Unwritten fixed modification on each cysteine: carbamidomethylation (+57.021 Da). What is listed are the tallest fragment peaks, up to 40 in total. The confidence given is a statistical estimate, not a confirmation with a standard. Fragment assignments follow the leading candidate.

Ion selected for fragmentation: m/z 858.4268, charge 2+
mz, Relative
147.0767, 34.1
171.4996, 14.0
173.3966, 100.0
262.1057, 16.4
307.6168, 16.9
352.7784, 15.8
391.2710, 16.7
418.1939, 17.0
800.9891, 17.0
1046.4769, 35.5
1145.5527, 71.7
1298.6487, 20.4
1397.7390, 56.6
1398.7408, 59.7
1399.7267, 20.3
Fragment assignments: 147.08: y1, 262.11: y2, 418.19: y4, 1046.48: y9, 1145.55: y10, 1298.65: b12, 1397.74: b13, 1398.74: b13 13C
Proposed sequence: GAVTEIVEDRDLVGDQ, probability 90%
Mods: none
Chemical formula: C71H118N20O29
Theoretical neutral mass: 1714.8374 Da
Precursor error: +1.0 ppm
Bonds covered: 6 of 15
Species: Ferrimicrobium acidiphilum
Cleavage: one end was not made by the enzyme

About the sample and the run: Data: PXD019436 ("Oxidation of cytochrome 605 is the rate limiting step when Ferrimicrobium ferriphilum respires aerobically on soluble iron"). Material from Ferrimicrobium acidiphilum DSM 19497 was analysed. Conditions of this sample: run type: fraction series; strain: DSM 19497; material: cells; fraction: basic reverse phase fraction 03. Enzyme used for proteolysis: trypsin. The fragmentation method was HCD, and the measurements were made on Orbitrap Fusion.